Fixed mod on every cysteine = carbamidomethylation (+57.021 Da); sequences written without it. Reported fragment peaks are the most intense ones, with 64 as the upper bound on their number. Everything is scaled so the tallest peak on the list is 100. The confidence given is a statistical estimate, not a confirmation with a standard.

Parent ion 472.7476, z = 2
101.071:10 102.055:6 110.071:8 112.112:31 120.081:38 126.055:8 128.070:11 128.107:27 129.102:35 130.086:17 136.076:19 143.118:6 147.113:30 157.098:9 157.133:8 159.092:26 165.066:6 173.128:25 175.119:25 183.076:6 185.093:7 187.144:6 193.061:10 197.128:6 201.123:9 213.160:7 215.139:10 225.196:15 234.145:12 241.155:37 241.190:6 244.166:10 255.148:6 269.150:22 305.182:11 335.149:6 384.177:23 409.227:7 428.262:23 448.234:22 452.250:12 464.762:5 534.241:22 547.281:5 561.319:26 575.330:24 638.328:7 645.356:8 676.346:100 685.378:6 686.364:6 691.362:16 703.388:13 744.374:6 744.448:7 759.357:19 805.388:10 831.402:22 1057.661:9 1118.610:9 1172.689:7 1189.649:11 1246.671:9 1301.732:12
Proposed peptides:
1. (+26)-IEDICIR (40%)
2. (+26)-LEDLCLR (40%)
Mass alone cannot separate the I and L versions.
Peak labels for the leading candidate: 102.055 = immonium E; 112.112 = a1; 175.119 = y1; 241.155 = a2; 269.150 = b2; 384.177 = b3; 448.234 = y3; 561.319 = y4; 676.346 = y5; 805.388 = y6

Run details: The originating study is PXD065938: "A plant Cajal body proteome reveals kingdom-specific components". Sampled organism(s): Nicotiana benthamiana. Recorded for this sample: material: leaf nuclear fractions and isolated Cajal bodies; extract: fluorescence-activated sorted nuclei and particles, crosslink reversed; method: label-free, Orbitrap Exploris 480, top20 HCD; pooled peak list. Digestion of the proteins employed trypsin. Processing: isotope clusters collapsed and converted to charge 1; other peaks left as measured.